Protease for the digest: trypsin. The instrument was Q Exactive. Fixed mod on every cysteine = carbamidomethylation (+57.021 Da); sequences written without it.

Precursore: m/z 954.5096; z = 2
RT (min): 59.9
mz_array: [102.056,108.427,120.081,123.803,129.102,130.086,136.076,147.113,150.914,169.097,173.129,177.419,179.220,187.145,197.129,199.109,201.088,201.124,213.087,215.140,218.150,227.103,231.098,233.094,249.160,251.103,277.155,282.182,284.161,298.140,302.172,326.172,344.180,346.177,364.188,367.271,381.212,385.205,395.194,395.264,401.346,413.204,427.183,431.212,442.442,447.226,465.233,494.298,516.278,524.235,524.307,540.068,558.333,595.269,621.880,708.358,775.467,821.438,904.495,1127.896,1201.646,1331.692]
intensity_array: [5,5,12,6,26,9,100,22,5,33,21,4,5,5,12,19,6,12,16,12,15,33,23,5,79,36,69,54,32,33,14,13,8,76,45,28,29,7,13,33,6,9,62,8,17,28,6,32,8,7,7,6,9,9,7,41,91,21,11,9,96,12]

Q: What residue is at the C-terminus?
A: That is lysine (K).

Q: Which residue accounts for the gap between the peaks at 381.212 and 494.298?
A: A gap of 113.086 fits leucine or isoleucine (L/I), residue mass 113.084.

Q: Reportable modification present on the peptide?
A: Nope.

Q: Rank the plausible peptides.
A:
#1 IYSLTEPEAEPALIYAK (confidence 98%)

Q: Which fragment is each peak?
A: 136.076 Y immonium; 1201.646 y11; 775.467 y7; 249.160 a2; 346.177 b3-H2O; 277.155 b2; 427.183 internal EPEA; 282.182 internal PAL; 364.188 b3; 251.103 internal YS; 298.140 internal PEA; 395.264 internal PALI; 227.103 internal EP; 169.097 internal PA; 284.161 internal SLT-H2O; 494.298 y4; 381.212 y3; 129.102 y1-H2O; 231.098 internal TE; 147.113 y1; 199.109 internal EP-CO; 213.087 internal TE-H2O; 218.150 y2; 302.172 internal SLT; 326.172 internal LTE-H2O; 201.124 y2-NH3; 197.129 internal LT-H2O; 215.140 internal LT; 595.269 internal PEAEPA; 130.086 y1-NH3; 558.333 internal PALIY; 431.212 internal SLTE; 344.180 internal LTE; 524.235 internal PEAEP; 201.088 internal EA; 465.233 internal YSLT; 102.056 E immonium; 233.094 internal YS-H2O; 187.145 internal LT-CO